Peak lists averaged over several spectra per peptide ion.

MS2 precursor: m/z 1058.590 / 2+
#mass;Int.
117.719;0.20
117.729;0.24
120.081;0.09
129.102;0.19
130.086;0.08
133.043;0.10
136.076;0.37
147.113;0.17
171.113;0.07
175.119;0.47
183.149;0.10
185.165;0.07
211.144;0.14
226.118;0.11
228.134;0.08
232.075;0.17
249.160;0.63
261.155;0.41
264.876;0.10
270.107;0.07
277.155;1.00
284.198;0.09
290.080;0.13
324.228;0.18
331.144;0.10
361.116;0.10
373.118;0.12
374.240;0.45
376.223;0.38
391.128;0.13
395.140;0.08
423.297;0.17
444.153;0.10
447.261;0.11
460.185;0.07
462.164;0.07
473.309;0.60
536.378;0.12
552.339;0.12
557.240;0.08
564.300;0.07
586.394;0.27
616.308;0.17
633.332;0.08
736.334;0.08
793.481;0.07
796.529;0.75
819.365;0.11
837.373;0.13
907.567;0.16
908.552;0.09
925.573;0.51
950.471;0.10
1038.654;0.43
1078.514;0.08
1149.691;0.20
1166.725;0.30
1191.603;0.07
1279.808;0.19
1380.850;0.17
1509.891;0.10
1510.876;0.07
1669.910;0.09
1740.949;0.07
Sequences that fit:
1. YLVAC[Carbamidomethyl]ETLQIEPIIVLNK (confidence 99%)
Intensity explained: 83% | Bonds covered: 15 of 17 | Protein: Small ribosomal subunit biogenesis GTPase RsgA (rsgA, P39286) | Position in protein: 144-161 | Stretches of unproven order: Y1-L2, P12-I13
Marked peaks: 129.102 is y1-H2O, 130.086 is y1-NH3, 133.043 is C(cam) immonium, 136.076 is Y immonium, 147.113 is y1, 171.113 is internal VA, 183.149 is internal PI-CO, 211.144 is internal PI, 228.134 is internal LN, 232.075 is internal AC[Carbamidomethyl], 249.160 is a2, 261.155 is y2, 277.155 is b2, 284.198 is internal LVA, 290.080 is internal C[Carbamidomethyl]E, 324.228 is internal PII, 331.144 is internal VAC[Carbamidomethyl], 361.116 is internal AC[Carbamidomethyl]E, 373.118 is internal C[Carbamidomethyl]ET-H2O, 374.240 is y3, 376.223 is b3, 391.128 is internal C[Carbamidomethyl]ET, 423.297 is internal PIIV, 447.261 is b4, 460.185 is internal VAC[Carbamidomethyl]E, 462.164 is internal AC[Carbamidomethyl]ET, 473.309 is y4, 536.378 is internal PIIVL, 586.394 is y5, 736.334 is b6, 796.529 is y7, 819.365 is b7-H2O, 837.373 is b7, 907.567 is y8-H2O, 908.552 is y8-NH3, 925.573 is y8, 950.471 is b8, 1038.654 is y9, 1078.514 is b9, 1149.691 is y10-NH3, 1166.725 is y10, 1191.603 is b10, 1279.808 is y11, 1380.850 is y12, 1509.891 is y13, 1510.876 is y13 M+1, 1669.910 is y14, 1740.949 is y15

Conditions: Sample species: Escherichia coli. Fragmented using HCD.